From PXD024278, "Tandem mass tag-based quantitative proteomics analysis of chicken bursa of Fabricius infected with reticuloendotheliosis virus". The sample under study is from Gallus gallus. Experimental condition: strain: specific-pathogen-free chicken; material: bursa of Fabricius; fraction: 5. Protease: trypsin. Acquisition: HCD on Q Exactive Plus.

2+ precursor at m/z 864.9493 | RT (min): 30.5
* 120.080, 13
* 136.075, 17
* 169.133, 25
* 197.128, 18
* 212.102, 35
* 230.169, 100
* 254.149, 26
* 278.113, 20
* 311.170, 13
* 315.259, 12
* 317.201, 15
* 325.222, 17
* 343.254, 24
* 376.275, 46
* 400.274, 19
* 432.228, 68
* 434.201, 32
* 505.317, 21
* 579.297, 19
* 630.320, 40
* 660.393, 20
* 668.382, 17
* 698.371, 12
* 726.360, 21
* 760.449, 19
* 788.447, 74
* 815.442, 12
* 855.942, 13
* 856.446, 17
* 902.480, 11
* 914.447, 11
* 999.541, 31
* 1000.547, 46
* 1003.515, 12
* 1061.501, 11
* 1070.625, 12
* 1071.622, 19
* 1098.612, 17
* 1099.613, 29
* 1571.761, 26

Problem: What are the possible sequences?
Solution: [TMT6plex]-SDFFTSFYEK[TMT6plex] - 0.99

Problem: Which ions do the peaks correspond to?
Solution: 120.080 [immonium F] | 136.075 [immonium Y] | 230.169 [cleaved tag] | 317.201 [b1] | 376.275 [y1] | 432.228 [b2] | 505.317 [y2] | 579.297 [b3] | 668.382 [y3] | 698.371 [a4] | 726.360 [b4] | 815.442 [y4] | 855.942 [parent-H2O++] | 856.446 [parent-NH3++] | 902.480 [y5] | 914.447 [b6] | 1003.515 [y6] | 1061.501 [b7]